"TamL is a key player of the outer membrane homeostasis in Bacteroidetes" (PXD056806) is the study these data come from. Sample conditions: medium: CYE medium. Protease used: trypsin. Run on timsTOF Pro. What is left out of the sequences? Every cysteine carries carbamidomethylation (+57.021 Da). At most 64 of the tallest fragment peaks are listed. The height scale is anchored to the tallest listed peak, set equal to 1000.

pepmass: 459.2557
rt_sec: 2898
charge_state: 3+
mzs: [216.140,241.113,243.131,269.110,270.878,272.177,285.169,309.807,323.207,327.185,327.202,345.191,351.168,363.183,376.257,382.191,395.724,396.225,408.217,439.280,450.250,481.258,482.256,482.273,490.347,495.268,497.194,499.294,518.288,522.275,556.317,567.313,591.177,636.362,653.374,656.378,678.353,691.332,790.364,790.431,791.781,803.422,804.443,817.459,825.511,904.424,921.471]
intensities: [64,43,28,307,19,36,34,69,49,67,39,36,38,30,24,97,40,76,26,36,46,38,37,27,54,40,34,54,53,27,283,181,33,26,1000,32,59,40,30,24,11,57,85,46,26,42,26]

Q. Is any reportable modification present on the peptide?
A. No modifications to list.

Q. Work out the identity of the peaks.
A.
y(4): 499.294
y(5) +G: 556.317
y(6) +P: 653.374
y(6)(2+): 327.185
y(7) +H: 790.431
y(7)(2+): 395.724
y(8) +M: 921.471
y(10)(2+) +VI: 567.313
b(2) +EI: 243.131
y(4)-NH3: 482.273
internal IMH: 382.191
internal VIMH: 481.258

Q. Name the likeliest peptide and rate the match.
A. EIVIMHPGPINR, 99%